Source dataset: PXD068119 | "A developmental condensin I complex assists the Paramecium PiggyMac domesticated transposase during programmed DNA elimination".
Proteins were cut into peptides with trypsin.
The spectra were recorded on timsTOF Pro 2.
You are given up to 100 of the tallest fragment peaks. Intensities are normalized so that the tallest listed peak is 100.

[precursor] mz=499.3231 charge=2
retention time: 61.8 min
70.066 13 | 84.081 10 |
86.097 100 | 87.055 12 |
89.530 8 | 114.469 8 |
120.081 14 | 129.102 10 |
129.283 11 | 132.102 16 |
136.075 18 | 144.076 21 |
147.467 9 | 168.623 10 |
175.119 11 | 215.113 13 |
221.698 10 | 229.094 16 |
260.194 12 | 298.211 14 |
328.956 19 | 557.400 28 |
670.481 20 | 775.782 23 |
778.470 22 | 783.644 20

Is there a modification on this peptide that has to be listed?
No, nothing to report.

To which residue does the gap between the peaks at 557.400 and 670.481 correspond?
A difference of 113.081 is observed; it matches leucine or isoleucine (L/I), residue mass 113.084.

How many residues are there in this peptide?
A total of 9 residues.

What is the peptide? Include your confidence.
1. NNVIIALIK - 98%

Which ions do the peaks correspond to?
260.194 y2
557.400 y5
670.481 y6
229.094 b2
129.102 y1-H2O
87.055 a1
298.211 IIA internal
84.081 imm(K-NH3)
86.097 imm(L/I)

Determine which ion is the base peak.
Assignment for m/z 86.097: imm(L/I), i.e. the immonium ion of leucine or isoleucine.

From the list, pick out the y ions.
y2, y5 and y6.

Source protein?
TLDc domain-containing protein (GSPATT00005619001, A0BV06), residues 300 to 308.

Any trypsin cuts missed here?
Zero.